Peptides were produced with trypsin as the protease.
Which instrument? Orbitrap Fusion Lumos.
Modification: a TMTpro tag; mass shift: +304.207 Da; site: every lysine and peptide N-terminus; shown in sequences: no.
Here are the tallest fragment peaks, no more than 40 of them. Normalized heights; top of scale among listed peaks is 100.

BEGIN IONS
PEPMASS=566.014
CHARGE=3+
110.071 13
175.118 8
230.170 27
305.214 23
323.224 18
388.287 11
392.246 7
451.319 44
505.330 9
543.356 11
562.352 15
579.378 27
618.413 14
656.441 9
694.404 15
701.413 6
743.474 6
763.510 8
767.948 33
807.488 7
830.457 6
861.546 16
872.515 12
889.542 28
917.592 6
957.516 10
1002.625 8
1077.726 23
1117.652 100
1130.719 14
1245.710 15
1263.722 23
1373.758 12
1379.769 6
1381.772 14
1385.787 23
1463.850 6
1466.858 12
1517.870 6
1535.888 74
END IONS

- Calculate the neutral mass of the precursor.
  Neutral mass = 3 × (m/z − 1.00728) = 1695.020 Da.

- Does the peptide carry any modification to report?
  No, none to report.

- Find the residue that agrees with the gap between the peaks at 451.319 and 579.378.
  They sit 128.059 apart, and that matches glutamine (Q) (residue mass 128.059).

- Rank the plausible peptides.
  RVLSELDQK, probability 99%

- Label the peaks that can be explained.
  305.21 is cleaved tag; 451.32 is y1; 543.36 is b2-NH3; 562.35 is y2-NH3; 579.38 is y2; 656.44 is b3-NH3; 694.40 is y3; 743.47 is b4-NH3; 807.49 is y4; 861.55 is a5; 872.52 is b5-NH3; 889.54 is b5; 1002.63 is b6; 1117.65 is b7; 1245.71 is b8

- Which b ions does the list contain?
  b5, b6, b7 and b8.

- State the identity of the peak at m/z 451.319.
  m/z 451.319: y1, the last residue (K), charge 1+.

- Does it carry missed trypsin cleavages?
  It contains 1, located after R1.